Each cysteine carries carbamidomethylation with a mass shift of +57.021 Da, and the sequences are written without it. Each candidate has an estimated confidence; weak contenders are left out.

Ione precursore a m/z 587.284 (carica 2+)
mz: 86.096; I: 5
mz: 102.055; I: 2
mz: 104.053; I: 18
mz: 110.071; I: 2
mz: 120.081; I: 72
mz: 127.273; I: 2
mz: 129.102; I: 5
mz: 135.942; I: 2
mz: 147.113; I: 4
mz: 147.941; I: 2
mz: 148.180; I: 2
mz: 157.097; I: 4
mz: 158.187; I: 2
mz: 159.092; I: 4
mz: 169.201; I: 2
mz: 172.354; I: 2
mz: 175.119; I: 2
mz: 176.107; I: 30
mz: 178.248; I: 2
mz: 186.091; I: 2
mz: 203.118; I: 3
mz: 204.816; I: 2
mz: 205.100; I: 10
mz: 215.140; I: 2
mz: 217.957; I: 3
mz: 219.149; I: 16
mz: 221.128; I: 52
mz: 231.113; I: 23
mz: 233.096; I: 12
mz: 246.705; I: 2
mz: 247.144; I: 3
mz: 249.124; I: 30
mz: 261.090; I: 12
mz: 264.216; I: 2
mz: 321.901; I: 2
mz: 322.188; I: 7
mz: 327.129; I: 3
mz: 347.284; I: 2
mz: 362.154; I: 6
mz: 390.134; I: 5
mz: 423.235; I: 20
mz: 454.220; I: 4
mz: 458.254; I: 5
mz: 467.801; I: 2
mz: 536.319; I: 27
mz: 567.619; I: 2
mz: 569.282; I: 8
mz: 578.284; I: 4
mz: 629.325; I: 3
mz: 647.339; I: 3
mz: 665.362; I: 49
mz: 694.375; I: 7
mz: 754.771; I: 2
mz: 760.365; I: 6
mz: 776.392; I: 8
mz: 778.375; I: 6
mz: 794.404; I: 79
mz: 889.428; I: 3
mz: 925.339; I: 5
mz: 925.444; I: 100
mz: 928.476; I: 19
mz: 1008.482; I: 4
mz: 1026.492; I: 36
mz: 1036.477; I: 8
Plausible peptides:
* FTMEEITRF (prob. 99%)
Mods: none
Matched intensity: 76%
Observed mass: 1172.553 Da
Peptide ends: one end was not made by the enzyme
Ion assignments:
L/I immonium 86.10
E immonium 102.06
M immonium 104.05
F immonium 120.08
internal-TM-CO 205.10
internal-IT 215.14
a2 221.13
b2-H2O 231.11
internal-TM 233.10
b2 249.12
internal-ME 261.09
y2 322.19
b3-H2O 362.15
internal-MEE 390.13
y3 423.24
y7-H2O 2+ 454.22
y4 536.32
precursor-H2O 2+ 578.28
y5 665.36
y6-H2O 776.39
y6 794.40
y7 925.44
b8 1008.48
y8 1026.49

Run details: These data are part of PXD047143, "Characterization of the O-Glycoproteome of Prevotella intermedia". The biological material was derived from Prevotella intermedia ATCC 25611 = DSM 20706. Conditions of this sample: strain: ATCC 25611. Peptides were generated by digestion with trypsin. The data come from Orbitrap Fusion Lumos.